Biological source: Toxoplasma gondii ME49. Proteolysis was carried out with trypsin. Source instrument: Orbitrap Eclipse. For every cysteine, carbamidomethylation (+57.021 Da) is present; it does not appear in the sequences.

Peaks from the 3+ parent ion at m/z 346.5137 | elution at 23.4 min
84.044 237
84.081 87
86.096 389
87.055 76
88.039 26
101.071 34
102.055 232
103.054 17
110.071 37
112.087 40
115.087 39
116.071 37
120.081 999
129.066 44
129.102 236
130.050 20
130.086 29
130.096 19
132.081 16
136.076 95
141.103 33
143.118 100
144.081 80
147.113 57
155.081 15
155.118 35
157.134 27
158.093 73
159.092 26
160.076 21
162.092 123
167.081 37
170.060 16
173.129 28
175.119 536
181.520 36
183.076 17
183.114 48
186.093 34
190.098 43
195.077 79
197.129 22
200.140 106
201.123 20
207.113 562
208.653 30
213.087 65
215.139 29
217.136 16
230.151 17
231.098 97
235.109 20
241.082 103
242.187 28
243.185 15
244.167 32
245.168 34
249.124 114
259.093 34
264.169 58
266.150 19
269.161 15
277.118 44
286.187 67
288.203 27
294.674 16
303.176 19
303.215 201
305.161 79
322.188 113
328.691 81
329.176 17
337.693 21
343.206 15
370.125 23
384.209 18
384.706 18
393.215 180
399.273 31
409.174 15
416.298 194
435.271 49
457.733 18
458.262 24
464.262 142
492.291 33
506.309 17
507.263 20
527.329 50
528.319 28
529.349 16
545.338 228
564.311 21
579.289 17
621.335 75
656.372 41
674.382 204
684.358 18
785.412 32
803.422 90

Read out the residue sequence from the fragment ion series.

With a charge of 3+, the precursor at m/z 346.5137 amounts to 1036.519 Da as a neutral molecule.

y series, read from the C-terminus, beginning at water plus a proton (19.018):
y1 175.119: +156.101 = R
y2 303.215: +128.096 = K
y3 416.298: +113.083 = L/I
y4 545.338: +129.040 = E
y5 674.382: +129.044 = E
y6 803.422: +129.040 = E
MH+ minus the last y ion: 234.10 = a gap consistent with A + Y, or F + S, or H + P

That gives [234.10 Da]EEELKR; these steps do not settle the rest. Read L as L or I.

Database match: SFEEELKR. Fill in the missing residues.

SF weighs 234.100, for the gap of 234.10.
Whole peptide: calculated 1036.519 Da, measured 1036.519.

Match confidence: 0.99
Fragment annotation:
  84.044 imm E-18
  84.081 imm K-17
  86.096 imm L/I
  102.055 imm E
  112.087 imm R-17
  120.081 imm F
  158.093 y1-17
  175.119 y1
  200.140 y3-17^2+
  207.113 a2
  208.653 y3^2+
  231.098 internal EE-28
  235.109 b2
  241.082 internal EE-18
  242.187 internal LK
  249.124 internal FE-28
  259.093 internal EE
  264.169 y4-18^2+
  277.118 internal FE
  286.187 y2-17
  303.215 y2
  328.691 y5-18^2+
  329.176 y5-17^2+
  337.693 y5^2+
  393.215 y6-18^2+
  399.273 y3-17
  416.298 y3
  527.329 y4-18
  528.319 y4-17
  545.338 y4
  656.372 y5-18
  674.382 y5
  785.412 y6-18
  803.422 y6